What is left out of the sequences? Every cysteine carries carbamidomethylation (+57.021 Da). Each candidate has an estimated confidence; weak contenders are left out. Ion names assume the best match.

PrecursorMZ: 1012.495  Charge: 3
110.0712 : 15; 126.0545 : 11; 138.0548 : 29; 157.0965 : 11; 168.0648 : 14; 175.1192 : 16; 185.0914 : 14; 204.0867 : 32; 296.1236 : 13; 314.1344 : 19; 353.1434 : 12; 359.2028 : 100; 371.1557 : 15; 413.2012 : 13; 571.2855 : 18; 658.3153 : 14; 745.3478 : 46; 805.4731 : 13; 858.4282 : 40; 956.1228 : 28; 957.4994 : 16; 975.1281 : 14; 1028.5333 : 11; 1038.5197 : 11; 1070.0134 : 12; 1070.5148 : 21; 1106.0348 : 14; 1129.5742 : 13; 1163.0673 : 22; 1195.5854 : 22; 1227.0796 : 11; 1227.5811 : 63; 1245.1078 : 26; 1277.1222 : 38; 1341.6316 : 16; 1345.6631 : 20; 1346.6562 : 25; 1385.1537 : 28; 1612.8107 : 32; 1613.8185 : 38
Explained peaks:
  110.0712 immonium H
  175.1192 y1+
  296.1236 internal-PSE-H2O
  314.1344 internal-PSE
  359.2028 y3+
  371.1557 internal-GPSE
  413.2012 internal-PSEV
  571.2855 y5+
  658.3153 y6+
  745.3478 y7+
  858.4282 y8+
  957.4994 y9+
  1028.5333 y10+
  1070.0134 y20++
  1070.5148 y20++ isotope
  1129.5742 y11+
  1227.0796 y23++
  1345.6631 y13+
  1346.6562 y13+ isotope
  1612.8107 y16+
  1613.8185 y16+ isotope
Suggested sequence: IGPSEVENALM(+15.99)EHPAVSETAVISSPDPSR
Certainty: high
Calculated mass: 3034.4553 Da | Explained intensity: 55% | Bonds covered: 13 of 28 | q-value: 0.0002

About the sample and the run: The sample was prepared from Mus musculus. The sample: genotype: wild type; material: kidney; extract: integral membrane fraction (carbonate-extracted); time: adult. Proteolysis: trypsin.